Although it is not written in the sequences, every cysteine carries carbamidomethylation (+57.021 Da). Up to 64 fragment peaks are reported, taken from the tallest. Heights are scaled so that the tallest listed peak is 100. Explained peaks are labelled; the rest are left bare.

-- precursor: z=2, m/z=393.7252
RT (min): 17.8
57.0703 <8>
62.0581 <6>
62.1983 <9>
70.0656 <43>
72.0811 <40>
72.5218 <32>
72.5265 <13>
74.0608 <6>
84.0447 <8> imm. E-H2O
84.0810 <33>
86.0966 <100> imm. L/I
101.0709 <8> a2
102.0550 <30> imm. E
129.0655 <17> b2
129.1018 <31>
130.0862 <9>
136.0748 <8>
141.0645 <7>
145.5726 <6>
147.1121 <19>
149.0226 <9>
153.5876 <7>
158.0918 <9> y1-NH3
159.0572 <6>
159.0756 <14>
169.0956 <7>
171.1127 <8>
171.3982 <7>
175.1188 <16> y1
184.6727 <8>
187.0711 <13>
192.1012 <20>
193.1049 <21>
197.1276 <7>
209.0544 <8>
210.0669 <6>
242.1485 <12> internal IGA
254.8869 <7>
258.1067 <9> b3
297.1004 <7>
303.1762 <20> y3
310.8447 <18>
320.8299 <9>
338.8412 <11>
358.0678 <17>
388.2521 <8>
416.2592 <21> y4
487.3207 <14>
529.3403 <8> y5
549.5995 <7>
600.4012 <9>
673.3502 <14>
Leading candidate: AGELIGAR
Estimated confidence: 98%
Monoisotopic mass: 785.4396 Da | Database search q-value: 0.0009 | Protein: DNA 3'-5' helicase (NITMOv2_1186, A0A0K2G9J8)

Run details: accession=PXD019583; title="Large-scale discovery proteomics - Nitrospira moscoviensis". Material from Nitrospira moscoviensis was analysed. Sample details: run type: fraction series; strain: M-1; genome: NZ_CP011801.1; material: cells; medium: NOB mineral salts medium with nitrite; setting: membrane bioreactor, steady state; extract: soluble protein fraction, high pH reversed-phase fractionated; fraction: high pH fraction 8. The sample was digested using trypsin. Instrument for these spectra: Q Exactive.